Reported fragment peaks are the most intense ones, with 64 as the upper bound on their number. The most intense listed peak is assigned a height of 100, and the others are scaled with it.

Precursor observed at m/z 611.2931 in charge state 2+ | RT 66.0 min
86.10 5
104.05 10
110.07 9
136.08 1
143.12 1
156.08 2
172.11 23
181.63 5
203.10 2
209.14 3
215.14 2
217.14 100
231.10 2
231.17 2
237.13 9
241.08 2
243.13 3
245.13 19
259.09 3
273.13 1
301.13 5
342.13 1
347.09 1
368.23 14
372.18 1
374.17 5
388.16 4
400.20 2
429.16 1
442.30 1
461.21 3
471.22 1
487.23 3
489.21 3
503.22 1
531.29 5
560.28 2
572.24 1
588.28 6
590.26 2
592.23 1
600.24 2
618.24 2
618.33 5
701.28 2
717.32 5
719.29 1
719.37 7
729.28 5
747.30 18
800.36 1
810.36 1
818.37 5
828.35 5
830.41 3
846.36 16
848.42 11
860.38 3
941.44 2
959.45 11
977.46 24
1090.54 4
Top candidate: MIEETSYHVL
P(correct): 0.99
Other contenders: none in contention
Modifications: none
Chemical formula: C54H84N12O18S
Calculated monoisotopic mass: 1220.5747 Da
Precursor error: -2.5 ppm
Intensity explained: 70%
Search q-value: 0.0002
Measured neutral mass: 1220.572 Da
Cleavage: one end was not made by the enzyme
Residues the ladder does not order: V9-L10
Annotated peaks:
ion	m/z
immonium L/I	86.10
immonium M	104.05
immonium H	110.07
immonium Y	136.08
int. ET-CO	203.10
int. HV-CO	209.14
int. IE-CO	215.14
a2	217.14
int. ET	231.10
y2	231.17
int. HV	237.13
int. EE-H2O	241.08
int. IE	243.13
b2	245.13
int. EE	259.09
int. YH-CO	273.13
int. YH	301.13
y3	368.23
int. IEE	372.18
b3	374.17
int. SYH	388.16
int. YHV	400.20
int. SYHV	487.23
int. TSYH	489.21
b4	503.22
y4	531.29
y5	618.33
y6	719.37
y7-H2O	830.41
y7	848.42
y8-H2O	959.45
y8	977.46
y9	1090.54

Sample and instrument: The sample under study is from Arabidopsis thaliana. Sample conditions: genotype: DCS2 overexpression (YFP tag); treatment: immunoprecipitation bait DCS2 (YFP tag). The peptides come from proteins digested with trypsin. The instrument was Orbitrap Fusion, and the fragmentation method was HCD.